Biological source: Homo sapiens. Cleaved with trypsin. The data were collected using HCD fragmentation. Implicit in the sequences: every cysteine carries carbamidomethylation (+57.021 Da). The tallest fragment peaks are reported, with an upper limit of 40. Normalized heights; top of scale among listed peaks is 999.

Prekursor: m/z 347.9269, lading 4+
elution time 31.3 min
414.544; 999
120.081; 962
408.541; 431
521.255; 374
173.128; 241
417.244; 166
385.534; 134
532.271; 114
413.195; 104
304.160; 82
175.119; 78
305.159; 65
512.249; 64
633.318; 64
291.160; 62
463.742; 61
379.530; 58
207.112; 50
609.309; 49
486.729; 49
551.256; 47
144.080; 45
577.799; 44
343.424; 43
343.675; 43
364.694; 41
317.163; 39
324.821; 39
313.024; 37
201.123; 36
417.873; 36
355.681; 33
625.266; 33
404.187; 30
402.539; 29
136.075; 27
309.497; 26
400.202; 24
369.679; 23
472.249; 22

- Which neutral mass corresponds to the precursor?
  In daltons, 1387.678, from (m/z − 1.00728) × 4.

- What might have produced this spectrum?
  #1 FSIDRHTDLER 99%

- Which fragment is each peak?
  y10+++ (414.544), Imm-F (120.081), y8++ (521.255), internal-SI-CO (173.128), y3 (417.244), y9+++ (385.534), y4 (532.271), y2 (304.160), y1 (175.119), y8-H2O++ (512.249), y5 (633.318), y7++ (463.742), a2 (207.112), b8++ (486.729), y9++ (577.799), precursor-H2O++++ (343.424), precursor-NH3++++ (343.675), y5++ (317.163), b8+++ (324.821), internal-SI (201.123), y7+++ (309.497), internal-SIDR (472.249)

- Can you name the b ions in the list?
  b8.

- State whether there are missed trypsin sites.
  The chain stayed uncut after R5, which makes 1.

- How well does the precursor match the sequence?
  The expected m/z is 347.9284, making the error -4.3 ppm.